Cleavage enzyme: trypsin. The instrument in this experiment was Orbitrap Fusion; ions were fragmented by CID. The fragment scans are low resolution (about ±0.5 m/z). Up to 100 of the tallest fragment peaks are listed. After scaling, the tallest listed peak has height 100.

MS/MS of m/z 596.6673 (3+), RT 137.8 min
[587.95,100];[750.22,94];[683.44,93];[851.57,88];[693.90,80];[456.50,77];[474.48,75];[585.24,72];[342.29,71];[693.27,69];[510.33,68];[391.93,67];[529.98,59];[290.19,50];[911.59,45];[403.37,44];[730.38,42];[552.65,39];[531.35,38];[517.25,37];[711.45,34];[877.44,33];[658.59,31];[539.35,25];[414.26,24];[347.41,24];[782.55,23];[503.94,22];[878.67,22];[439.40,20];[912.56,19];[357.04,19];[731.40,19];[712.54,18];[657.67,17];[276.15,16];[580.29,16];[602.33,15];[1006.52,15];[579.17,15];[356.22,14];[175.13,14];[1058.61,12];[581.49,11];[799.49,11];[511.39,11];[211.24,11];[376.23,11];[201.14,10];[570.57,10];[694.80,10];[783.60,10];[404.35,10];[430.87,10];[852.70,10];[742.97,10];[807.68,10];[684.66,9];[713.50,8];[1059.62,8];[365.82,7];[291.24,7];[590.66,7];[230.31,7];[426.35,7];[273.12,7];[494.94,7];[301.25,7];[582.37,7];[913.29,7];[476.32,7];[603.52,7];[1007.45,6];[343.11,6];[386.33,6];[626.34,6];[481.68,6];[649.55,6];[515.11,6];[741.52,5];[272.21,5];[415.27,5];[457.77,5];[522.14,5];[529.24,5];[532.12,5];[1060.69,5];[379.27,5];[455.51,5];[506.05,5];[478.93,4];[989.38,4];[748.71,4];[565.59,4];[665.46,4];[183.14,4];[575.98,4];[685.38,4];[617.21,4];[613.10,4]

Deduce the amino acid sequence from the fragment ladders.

The precursor sits at m/z 596.6673 with charge 3+, so the neutral mass is 1786.980 Da.

Take water plus a proton (19.018) as the start and read the y series from the C-terminus:
y1 175.13: +156.11 = R
y2 290.19: +115.06 = D
y3 403.37: +113.18 = L/I
y4 474.48: +71.11 = A
y5 602.33: +127.85 = Q
y6 730.38: +128.05 = Q
y7 877.44: +147.06 = F
y8 1006.52: +129.08 = E
MH+ exceeds the last y ion by 781.47, corresponding to residues not identified by this step

b series, N-terminal end first, starting from the mass of a proton (1.007):
b1 301.25: +300.24 = A with the terminal +229.16
b2 414.26: +113.01 = L/I
b? 711.45: +297.19 = possibly C(+57.02) + H (order not shown)
b? 782.55: +71.10 = A
b? 911.59: +129.04 = E
b? 1058.61: +147.02 = F

Reading, N- to C-terminus: (+229.16)-AL<297.19>AEFQQALDR (unresolved stretches are given as masses). L is written for L/I.

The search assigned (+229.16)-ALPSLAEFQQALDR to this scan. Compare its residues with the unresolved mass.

297.19 = PSL (calculated 297.169)
The whole peptide comes to 1786.978 Da, against 1786.980 measured.

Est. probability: 99%
Peak labels:
| m/z | ion |
|---|---|
| 175.13 | y1 |
| 272.21 | y2-18 |
| 290.19 | y2 |
| 301.25 | b1 |
| 386.33 | a2 |
| 403.37 | y3 |
| 404.35 | y3 iso1 |
| 414.26 | b2 |
| 415.27 | b2 iso1 |
| 439.40 | y7^2 |
| 456.50 | b7^2 |
| 474.48 | y4 |
| 503.94 | y8^2 |
| 529.98 | b8^2 |
| 539.35 | y9^2 |
| 580.29 | b4-18 |
| 602.33 | y5 |
| 603.52 | y5 iso1 |
| 693.27 | b11^2 |
| 711.45 | b5 |
| 712.54 | b5 iso1 |
| 730.38 | y6 |
| 731.40 | y6 iso1 |
| 750.22 | b12^2 |
| 782.55 | b6 |
| 783.60 | b6 iso1 |
| 807.68 | b13^2 |
| 877.44 | y7 |
| 911.59 | b7 |
| 912.56 | b7 iso1 |
| 1006.52 | y8 |
| 1007.45 | y8 iso1 |
| 1058.61 | b8 |
| 1059.62 | b8 iso1 |